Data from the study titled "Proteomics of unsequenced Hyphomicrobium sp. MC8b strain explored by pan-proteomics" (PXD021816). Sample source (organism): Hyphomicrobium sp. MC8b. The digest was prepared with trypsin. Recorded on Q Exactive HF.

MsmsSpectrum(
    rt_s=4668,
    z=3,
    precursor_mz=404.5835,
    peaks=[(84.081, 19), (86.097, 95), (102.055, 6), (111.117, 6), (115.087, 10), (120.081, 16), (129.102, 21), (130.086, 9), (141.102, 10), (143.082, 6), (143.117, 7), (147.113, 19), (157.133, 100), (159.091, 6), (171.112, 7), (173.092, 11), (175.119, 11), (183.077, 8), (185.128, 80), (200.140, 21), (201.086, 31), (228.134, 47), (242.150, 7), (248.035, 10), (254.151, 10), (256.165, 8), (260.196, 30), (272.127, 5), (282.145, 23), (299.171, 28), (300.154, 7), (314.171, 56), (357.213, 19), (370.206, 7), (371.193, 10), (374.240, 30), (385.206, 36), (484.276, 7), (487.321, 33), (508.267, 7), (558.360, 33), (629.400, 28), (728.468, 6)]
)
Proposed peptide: AVE[Methyl]AVVAALNLK, more likely than not
Assignments: 157.133 is AL-CO internal | 86.097 is imm(L/I) | 185.128 is AL internal | 314.171 is b3 | 228.134 is LN internal | 385.206 is b4 | 487.321 is y4 | 558.360 is y5 | 374.240 is y3 | 260.196 is y2 | 629.400 is y6 | 299.171 is ALN internal | 129.102 is y1-H2O | 200.140 is LN-CO internal | 357.213 is y3-NH3 | 84.081 is imm(K-NH3) | 147.113 is y1 | 115.087 is AA-CO internal | 130.086 is y1-NH3 | 256.165 is AAL internal | 370.206 is AALN internal | 484.276 is b5 | 143.117 is a2 | 171.112 is b2 | 242.150 is VAA internal | 728.468 is y7 | 143.082 is AA internal